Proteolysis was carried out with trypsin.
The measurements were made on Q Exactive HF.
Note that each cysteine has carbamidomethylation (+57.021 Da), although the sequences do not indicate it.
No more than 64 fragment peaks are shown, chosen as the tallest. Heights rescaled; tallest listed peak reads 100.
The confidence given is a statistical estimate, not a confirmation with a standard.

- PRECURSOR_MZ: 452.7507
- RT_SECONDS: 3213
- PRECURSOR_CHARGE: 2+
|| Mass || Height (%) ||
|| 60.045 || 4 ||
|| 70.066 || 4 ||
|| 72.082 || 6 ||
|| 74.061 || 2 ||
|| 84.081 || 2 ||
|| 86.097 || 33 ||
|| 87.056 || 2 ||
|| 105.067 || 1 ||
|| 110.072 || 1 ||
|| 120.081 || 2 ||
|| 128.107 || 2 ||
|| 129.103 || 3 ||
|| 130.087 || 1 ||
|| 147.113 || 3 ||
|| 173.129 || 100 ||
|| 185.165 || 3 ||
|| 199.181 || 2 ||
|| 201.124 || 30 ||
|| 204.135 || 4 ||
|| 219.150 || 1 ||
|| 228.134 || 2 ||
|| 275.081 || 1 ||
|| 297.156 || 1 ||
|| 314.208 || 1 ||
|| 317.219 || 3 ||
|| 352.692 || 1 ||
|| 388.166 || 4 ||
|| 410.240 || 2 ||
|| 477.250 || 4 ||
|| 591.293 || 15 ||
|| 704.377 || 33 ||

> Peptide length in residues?
8 residues in total.

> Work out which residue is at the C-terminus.
That is lysine (K).

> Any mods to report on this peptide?
No, none.

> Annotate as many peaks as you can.
a1 60.045
immonium K-NH3 84.081
immonium L/I 86.097
immonium N 87.056
y1-H2O 129.103
y1-NH3 130.087
y1 147.113
a2 173.129
b2 201.124
y2 204.135
IN internal 228.134
NC internal 275.081
b3 314.208
y3 317.219
y6++ 352.692
INC internal 388.166
b4-H2O 410.240
y4 477.250
y5 591.293
y6 704.377

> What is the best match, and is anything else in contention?
SIINCLGK (prob. 99%)

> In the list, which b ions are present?
b2 and b3.

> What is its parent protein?
Chitin deacetylase 1 (CDA1, J9VPD7), residues 359 to 366.

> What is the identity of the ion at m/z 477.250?
The identity of the m/z 477.250 peak is y4: the last 4 residues (CLGK), charge 1+.

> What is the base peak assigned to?
Peak m/z 173.129 -> a2: the first 2 residues (SI), charge 1+, minus CO.